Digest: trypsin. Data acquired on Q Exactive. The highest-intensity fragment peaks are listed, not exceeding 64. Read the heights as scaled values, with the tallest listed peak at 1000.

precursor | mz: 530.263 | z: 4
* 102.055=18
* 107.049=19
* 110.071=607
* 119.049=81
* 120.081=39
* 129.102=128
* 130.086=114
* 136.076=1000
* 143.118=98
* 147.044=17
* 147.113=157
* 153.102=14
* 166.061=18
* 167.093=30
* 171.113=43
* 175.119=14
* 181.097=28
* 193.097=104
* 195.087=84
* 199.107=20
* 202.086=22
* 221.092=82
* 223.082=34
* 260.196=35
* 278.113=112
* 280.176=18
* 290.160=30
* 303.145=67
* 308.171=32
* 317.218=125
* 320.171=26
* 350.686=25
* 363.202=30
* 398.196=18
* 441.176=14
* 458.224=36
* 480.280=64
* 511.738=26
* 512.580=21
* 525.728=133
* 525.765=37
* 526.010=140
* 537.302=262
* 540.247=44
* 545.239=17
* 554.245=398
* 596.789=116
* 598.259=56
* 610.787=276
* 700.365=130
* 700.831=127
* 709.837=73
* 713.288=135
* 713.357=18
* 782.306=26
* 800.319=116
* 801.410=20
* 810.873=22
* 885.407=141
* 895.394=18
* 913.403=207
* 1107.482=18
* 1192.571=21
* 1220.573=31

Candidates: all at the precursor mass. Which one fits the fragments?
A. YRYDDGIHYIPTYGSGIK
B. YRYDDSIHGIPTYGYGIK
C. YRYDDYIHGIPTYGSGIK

B, i.e. YRYDDSIHGIPTYGYGIK. Looking at matched b and y ions, we get 7 for A, 18 for B and 7 for C.

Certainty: almost certain
Peak identities: 136.08 = immonium Y | 110.07 = immonium H | 554.25 = b9^2 | 610.79 = b10^2 | 537.30 = y5 | 913.40 = b7 | 147.11 = y1 | 885.41 = a7 | 526.01 = parent-NH3^4 | 713.29 = b5 | 700.37 = y6 | 129.10 = y1-H2O | 700.83 = b12-H2O^2 | 317.22 = y3 | 800.32 = b6 | 130.09 = y1-NH3 | 278.11 = internal GYG | 193.10 = internal YG-CO | 143.12 = internal GI-CO | 195.09 = internal HG | 221.09 = internal YG | 709.84 = b12^2 | 303.15 = b2-NH3 | 480.28 = y4 | 598.26 = b4 | 171.11 = internal GI | 260.20 = y2 | 308.17 = internal IHG | 1220.57 = b10 | 167.09 = internal HG-CO | 181.10 = internal PT-H2O | 782.31 = b6-H2O | 320.17 = b2 | 350.69 = y6^2 | 810.87 = b14-H2O^2 | 1192.57 = a10 | 199.11 = internal PT | 801.41 = y7 | 895.39 = b7-H2O | 1107.48 = b9 | 545.24 = b9-H2O^2 | 441.18 = internal YGYG